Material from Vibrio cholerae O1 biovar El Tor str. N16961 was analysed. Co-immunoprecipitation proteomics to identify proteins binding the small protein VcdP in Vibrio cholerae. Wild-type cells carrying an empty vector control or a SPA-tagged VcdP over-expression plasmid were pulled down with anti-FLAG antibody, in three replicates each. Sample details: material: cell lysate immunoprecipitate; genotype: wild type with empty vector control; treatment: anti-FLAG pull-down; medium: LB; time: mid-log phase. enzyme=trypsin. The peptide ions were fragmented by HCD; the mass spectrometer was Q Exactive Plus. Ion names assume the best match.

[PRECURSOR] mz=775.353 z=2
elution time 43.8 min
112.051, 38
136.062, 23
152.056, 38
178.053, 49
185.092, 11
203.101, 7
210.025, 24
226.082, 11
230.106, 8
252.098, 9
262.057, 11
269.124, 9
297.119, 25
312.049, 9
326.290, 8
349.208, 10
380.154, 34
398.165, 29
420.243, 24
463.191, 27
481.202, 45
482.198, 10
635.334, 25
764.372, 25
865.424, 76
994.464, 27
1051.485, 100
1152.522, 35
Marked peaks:
mz,ion
349.208,y3 +TTK
420.243,y4 +A
635.334,y6 +TN
764.372,y7 +E
865.424,y8 +T
994.464,y9 +E
1051.485,y10 +G
1152.522,y11 +T
226.082,b2 +(pyro)-QN
297.119,b3 +A
398.165,b4 +T
380.154,b4-H2O
481.202,b5-H2O
269.124,a3
185.092,internal TT-H2O
203.101,internal TT
What it could be: {"(pyro)-QNATTGETETNATTK": 0.99}
Molecular formula: C61H100N18O29
Cleavages seen: 10 of 14
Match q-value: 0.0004
Precursor neutral mass: 1548.691 Da
Order not shown by the fragments: Q1-N2, T10-N11, T13-K15